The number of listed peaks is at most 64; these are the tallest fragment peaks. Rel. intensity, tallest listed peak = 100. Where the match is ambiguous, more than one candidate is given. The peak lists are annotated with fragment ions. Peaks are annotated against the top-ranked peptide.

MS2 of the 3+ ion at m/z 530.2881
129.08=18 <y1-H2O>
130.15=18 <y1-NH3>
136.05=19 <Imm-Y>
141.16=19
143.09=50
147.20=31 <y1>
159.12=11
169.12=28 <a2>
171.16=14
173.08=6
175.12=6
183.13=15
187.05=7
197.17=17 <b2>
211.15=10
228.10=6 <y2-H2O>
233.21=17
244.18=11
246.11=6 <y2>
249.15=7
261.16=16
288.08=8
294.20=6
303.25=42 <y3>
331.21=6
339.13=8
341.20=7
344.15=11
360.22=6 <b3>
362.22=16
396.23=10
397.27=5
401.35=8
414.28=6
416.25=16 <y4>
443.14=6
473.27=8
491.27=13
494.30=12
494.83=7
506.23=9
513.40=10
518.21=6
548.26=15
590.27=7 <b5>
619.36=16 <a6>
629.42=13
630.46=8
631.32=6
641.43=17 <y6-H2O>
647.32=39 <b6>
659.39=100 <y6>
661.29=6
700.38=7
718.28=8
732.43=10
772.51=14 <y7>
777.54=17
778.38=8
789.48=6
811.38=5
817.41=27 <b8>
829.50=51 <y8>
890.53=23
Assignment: VPYTEGLGLENIGVK
P(correct): 99%
Mods: none
Calculated monoisotopic mass: 1587.8508 Da
Explained intensity: 50%
Bond coverage: 11 of 14
From protein: Dihydrolipoyl dehydrogenase (AB1Y20_007235, A0AB34ITY1)
Protein's organism: Prymnesium parvum
Observed mass: 1587.842 Da
Order not fixed by the main ion series: V1-P2, T4-E5, E10-N11

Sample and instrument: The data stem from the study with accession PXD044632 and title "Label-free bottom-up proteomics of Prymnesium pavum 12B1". The sample was obtained from Prymnesium parvum. Sample conditions: strain: 12B1; material: lyophilized cell pellet; extract: tryptic peptides (urea/SDS lysate). Enzyme: trypsin. Setup: Orbitrap Fusion, HCD. Fragments were measured at unit resolution, so match them within 0.5 m/z.